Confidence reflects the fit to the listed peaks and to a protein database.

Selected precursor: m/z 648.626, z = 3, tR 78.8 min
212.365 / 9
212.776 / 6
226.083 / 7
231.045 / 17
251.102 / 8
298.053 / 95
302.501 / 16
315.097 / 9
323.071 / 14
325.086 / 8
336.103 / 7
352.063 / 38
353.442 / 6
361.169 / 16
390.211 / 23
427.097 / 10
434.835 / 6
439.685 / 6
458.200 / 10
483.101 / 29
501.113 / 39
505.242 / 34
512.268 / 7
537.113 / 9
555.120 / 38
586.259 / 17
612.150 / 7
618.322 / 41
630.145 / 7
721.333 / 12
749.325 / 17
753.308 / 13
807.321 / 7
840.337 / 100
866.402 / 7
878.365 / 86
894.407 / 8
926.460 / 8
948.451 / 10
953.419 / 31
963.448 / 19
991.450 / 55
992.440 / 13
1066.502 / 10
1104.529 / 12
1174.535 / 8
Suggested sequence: ADRDQYELLC[Cysteinyl]LDNTR
Confidence: probable
Modifications: cysteinylation on C10; Formula: C78H126N24O30S2; Calculated mass: 1942.8513 Da; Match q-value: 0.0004; From protein: Serotransferrin (TF, P02787); Residues: 237-251
Assigned peaks:
y3	390.211
y4	505.242
y5	618.322
y6	840.337
y7	953.419
y8	1066.502
b4	458.200
b5	586.259
b6	749.325
b7	878.365
b7++	439.685
b8	991.450
b9	1104.529
internal-LC[Cysteinyl]	336.103

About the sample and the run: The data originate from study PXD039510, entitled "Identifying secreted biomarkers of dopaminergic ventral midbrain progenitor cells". Sample: Homo sapiens. Sample details: method: label-free LC-MS/MS, Q Exactive HF-X. Enzyme: trypsin. The spectra were recorded with HCD fragmentation.